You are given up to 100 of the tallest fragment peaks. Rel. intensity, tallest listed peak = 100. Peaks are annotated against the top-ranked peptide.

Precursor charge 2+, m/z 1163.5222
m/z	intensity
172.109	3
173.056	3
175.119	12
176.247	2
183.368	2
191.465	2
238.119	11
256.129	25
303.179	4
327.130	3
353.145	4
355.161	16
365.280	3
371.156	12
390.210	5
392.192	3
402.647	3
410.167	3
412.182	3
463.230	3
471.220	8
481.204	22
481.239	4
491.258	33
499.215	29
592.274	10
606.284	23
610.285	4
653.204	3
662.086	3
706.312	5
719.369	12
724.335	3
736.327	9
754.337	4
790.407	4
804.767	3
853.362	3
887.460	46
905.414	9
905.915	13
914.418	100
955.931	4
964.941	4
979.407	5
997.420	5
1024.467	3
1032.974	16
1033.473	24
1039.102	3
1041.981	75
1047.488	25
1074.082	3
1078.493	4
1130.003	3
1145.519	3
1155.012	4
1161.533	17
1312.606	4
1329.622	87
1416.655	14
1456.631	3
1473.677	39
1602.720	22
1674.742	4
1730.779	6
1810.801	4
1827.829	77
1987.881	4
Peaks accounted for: {"y1": 175.119, "y2": 303.179, "y3": 390.210, "y4": 491.258, "y5": 606.284, "y6": 719.369, "y7": 790.407, "y8": 887.460, "y9": 1047.488, "y10": 1161.533, "y12": 1329.622, "y13": 1416.655, "y14": 1473.677, "y15": 1602.720, "y17": 1730.779, "y18": 1827.829, "y18²⁺": 914.418, "y19²⁺": 964.941, "y21²⁺": 1041.981, "b2": 173.056, "b6": 499.215, "b10": 853.362, "b12": 997.420, "y12-NH3": 1312.606, "y18-NH3": 1810.801, "y18-H2O²⁺": 905.414, "y19-H2O²⁺": 955.931, "y21-H2O²⁺": 1032.974, "y21-NH3²⁺": 1033.473, "b6-H2O": 481.204, "b9-H2O": 706.312, "b12-H2O": 979.407, "a6": 471.220, "precursor-NH3²⁺": 1155.012, "PGT-H2O internal": 238.119, "PGT internal": 256.129, "PGAE internal": 355.161, "EGSP internal": 371.156, "PGAEG internal": 412.182, "PGTPGA internal": 481.239, "y18-H2O²⁺ M+1": 905.915}
Putative IDs:
#1 DGAPGTPGAEGSPANC[Carbamidomethyl]PALDTSQR, secure, 99%
Formula: C93H148N30O38S; Calculated monoisotopic mass: 2325.0292 Da; Precursor mass error: +0.3 ppm; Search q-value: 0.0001; Measured neutral mass: 2325.030 Da

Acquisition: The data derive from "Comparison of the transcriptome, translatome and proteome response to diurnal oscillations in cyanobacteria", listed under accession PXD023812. Organism: Synechocystis sp. PCC 6803 substr. GT-I. Recorded for this sample: strain: PCC 6803 substrain GT-I; material: cells; medium: BG-11; setting: turbidostat photobioreactor, artificial day-night light regime, 7% CO2. Digestion: trypsin. Tandem mass spectra were obtained on Q Exactive HF by means of HCD fragmentation.